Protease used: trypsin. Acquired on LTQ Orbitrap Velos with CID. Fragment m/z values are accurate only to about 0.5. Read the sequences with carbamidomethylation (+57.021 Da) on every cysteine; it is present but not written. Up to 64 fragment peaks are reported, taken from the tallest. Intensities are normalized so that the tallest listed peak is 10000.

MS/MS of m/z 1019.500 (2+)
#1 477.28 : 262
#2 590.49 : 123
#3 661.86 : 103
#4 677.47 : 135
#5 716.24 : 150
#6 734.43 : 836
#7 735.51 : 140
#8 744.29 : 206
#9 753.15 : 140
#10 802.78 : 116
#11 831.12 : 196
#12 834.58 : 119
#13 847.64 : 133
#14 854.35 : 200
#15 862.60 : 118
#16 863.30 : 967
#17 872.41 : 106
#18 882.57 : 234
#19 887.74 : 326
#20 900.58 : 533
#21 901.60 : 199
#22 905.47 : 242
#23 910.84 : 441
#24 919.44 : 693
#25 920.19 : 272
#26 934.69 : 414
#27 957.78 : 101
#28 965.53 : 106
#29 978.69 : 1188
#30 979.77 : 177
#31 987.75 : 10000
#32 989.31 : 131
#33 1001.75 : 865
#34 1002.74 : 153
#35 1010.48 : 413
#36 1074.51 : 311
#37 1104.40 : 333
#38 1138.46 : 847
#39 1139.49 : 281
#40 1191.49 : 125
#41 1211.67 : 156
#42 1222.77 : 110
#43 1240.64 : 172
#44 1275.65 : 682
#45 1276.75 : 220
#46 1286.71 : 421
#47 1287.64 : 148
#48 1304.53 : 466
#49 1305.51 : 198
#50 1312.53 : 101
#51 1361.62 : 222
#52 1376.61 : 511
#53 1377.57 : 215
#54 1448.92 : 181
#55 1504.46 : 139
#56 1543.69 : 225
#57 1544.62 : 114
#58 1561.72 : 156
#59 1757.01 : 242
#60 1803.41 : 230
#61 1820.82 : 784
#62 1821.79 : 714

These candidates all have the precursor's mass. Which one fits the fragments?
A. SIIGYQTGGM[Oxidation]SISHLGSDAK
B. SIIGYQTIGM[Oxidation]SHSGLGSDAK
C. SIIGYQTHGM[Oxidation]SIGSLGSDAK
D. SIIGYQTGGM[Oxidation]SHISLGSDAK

Choice C, SIIGYQTHGM[Oxidation]SIGSLGSDAK.

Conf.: almost certain
Assigned peaks:
477.28 y5
734.43 y8
863.30 y17(2+)
882.57 b8-H2O
900.58 b8
901.60 b8 13C
919.44 y18(2+)
934.69 y10
1010.48 precursor-H2O(2+)
1104.40 b10
1138.46 y12
1139.49 y12 13C
1275.65 y13
1276.75 y13 13C
1286.71 b12-H2O
1304.53 b12
1305.51 b12 13C
1361.62 b13
1376.61 y14
1377.57 y14 13C
1543.69 b15-H2O